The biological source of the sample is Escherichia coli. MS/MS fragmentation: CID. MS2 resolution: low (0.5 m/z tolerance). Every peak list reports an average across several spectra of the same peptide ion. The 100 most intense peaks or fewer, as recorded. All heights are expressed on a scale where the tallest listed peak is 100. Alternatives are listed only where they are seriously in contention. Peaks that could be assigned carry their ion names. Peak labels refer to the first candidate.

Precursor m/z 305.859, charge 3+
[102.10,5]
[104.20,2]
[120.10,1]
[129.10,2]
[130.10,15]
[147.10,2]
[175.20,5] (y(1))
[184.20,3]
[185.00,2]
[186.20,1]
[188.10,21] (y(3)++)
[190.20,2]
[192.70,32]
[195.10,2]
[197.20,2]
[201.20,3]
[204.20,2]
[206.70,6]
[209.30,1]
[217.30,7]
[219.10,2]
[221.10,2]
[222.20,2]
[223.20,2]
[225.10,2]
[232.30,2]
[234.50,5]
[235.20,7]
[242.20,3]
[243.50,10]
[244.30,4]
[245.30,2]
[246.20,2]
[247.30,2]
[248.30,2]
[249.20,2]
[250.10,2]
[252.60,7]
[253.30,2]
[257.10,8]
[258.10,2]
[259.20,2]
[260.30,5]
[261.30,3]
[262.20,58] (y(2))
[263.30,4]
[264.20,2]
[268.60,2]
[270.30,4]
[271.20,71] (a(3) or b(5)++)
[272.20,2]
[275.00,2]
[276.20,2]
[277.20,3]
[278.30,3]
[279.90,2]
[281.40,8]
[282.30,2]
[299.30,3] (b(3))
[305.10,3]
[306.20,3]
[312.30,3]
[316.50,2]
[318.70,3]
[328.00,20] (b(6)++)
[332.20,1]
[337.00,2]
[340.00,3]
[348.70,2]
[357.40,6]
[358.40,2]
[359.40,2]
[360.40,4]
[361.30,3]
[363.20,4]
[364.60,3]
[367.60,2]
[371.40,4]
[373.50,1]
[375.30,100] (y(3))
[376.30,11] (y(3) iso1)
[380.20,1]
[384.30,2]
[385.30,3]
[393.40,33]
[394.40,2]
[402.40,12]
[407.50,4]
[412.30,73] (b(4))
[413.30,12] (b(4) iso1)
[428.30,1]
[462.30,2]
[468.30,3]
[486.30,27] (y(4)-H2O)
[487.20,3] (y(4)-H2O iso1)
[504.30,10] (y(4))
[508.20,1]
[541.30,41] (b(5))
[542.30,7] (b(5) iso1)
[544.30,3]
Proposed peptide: KGIIELSR - 99%
Mods: none
Molecular formula: C40H74N12O12
Theoretical neutral mass: 914.5549 Da
Explained intensity: 59%
Cleavages seen: 5 of 7
Organism: Escherichia coli
Stretches of unproven order: K1-I3